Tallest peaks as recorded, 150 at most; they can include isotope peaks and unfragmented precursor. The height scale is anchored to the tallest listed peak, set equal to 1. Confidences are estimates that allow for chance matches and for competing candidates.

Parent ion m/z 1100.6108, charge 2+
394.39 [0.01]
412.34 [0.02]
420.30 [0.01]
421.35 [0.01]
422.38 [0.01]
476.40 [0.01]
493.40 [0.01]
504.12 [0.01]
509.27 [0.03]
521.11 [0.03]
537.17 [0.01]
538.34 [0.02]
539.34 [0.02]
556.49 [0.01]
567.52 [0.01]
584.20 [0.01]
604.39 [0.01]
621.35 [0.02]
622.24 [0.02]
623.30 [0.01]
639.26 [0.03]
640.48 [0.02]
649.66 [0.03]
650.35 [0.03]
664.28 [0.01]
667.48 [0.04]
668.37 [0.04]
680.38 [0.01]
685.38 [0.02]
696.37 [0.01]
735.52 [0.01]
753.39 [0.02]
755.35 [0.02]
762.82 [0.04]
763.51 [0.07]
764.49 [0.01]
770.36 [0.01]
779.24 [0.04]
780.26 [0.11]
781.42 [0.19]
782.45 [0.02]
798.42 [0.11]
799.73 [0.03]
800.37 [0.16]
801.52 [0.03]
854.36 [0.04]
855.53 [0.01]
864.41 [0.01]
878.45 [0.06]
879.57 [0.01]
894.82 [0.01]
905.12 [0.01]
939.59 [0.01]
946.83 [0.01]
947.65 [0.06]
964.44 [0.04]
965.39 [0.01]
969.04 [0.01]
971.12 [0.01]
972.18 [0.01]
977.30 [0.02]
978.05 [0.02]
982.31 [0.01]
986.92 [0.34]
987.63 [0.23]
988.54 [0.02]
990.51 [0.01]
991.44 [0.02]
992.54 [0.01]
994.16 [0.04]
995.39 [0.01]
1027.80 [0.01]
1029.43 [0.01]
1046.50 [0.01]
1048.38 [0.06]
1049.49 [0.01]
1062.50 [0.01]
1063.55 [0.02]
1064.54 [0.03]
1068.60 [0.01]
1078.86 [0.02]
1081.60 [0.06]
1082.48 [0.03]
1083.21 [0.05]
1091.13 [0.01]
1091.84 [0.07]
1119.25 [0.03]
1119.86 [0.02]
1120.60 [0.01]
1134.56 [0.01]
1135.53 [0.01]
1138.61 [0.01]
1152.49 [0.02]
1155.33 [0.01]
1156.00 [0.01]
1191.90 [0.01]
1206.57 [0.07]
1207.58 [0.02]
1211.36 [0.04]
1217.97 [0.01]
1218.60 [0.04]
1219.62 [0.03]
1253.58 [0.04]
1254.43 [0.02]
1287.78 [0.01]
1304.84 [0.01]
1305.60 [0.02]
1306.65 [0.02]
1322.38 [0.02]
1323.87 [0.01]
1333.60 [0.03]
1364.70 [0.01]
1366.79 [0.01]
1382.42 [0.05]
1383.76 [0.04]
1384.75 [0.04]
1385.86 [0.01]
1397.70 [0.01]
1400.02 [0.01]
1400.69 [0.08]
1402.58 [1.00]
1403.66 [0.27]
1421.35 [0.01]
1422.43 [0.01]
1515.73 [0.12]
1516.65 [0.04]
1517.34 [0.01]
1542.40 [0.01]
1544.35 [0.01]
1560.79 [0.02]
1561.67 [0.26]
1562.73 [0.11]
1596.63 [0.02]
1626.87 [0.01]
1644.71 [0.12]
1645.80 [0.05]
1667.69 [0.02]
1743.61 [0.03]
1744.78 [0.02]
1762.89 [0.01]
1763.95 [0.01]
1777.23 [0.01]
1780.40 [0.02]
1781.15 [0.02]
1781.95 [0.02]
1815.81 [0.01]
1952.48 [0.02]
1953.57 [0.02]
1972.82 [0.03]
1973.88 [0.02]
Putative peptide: TLGNAVEIPVSATFPVALGDTK
Match confidence: 90%
Elemental formula: C99H162N24O32; Matched intensity: 49%; Bond coverage: 9 of 21; Species: Acetobacterium wieringae; Neutral mass: 2199.207 Da; Order not shown by the fragments: T1-V6, P15-K22
Assigned peaks: 800.37 -> y8; 947.65 -> y9; 1048.38 -> y10; 1206.57 -> y12; 1305.60 -> y13; 1402.58 -> y14; 1515.73 -> y15; 1644.71 -> y16; 798.42 -> b8; 1081.60 -> b11; 1152.49 -> b12; 1253.58 -> b13; 1400.69 -> b14; 538.34 -> b6-18; 668.37 -> b7-17; 780.26 -> b8-18; 781.42 -> b8-17; 878.45 -> b9-17; 1063.55 -> b11-18; 1064.54 -> b11-17; 1383.76 -> b14-17; 801.52 -> y8 isotope; 879.57 -> b9-17 isotope; 1049.49 -> y10 isotope; 1082.48 -> b11 isotope; 1207.58 -> y12 isotope; 1254.43 -> b13 isotope; 1306.65 -> y13 isotope; 1403.66 -> y14 isotope; 1516.65 -> y15 isotope; 1645.80 -> y16 isotope

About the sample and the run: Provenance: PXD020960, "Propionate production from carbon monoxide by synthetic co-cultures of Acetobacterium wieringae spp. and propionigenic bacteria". The study's record names Acetobacterium wieringae and Anaerotignum neopropionicum DSM 3847. The proteins had been digested by trypsin. The instrument in this experiment was LTQ Orbitrap; ions were fragmented by CID. Fragment m/z values are accurate only to about 0.5.